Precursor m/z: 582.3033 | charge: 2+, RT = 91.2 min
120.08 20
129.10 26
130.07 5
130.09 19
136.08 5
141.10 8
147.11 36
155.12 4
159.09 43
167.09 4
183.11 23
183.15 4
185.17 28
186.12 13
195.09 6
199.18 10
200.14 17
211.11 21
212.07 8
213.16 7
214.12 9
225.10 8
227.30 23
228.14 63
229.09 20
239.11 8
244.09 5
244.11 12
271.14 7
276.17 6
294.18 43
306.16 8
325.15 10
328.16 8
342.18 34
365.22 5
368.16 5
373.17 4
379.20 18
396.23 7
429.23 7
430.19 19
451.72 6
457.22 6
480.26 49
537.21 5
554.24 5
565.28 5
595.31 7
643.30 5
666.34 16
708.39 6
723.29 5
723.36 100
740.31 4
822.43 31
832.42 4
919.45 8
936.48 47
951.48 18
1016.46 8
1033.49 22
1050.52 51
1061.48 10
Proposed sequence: INNVGWWFK
P(correct): 99%
Chemical formula: C58H78N14O12
Explained intensity: 72%
Bond coverage: 8 of 8
From protein: Delta(24)-sterol reductase (DIM, Q39085)
Location: 302-310
Organism: Arabidopsis thaliana
Measured neutral mass: 1162.592 Da
Fragment ions:
147.11  y1
294.18  y2
480.26  y3
666.34  y4
723.36  y5
822.43  y6
936.48  y7
1050.52  y8
228.14  b2
342.18  b3
129.10  y1-H2O
130.09  y1-NH3
276.17  y2-H2O
919.45  y7-NH3
1033.49  y8-NH3
211.11  b2-NH3
325.15  b3-NH3
200.14  a2
186.12  int. NV-CO
214.12  int. NV
229.09  int. NN
244.11  int. GW
271.14  int. NVG
328.16  int. NNV
373.17  int. WW
430.19  int. GWW
457.22  int. NVGW
120.08  imm(F)
159.09  imm(W)

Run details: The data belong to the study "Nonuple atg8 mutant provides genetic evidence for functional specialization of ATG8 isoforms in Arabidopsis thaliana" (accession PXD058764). Sampled organism(s): Arabidopsis thaliana. Recorded for this sample: strain: Col-0; material: seedlings, 7-day-old; extract: streptavidin pull-down of biotinylated proteins, on-bead trypsin digest. The digesting enzyme was trypsin. Precursors were fragmented using HCD; instrument: Orbitrap Exploris 480.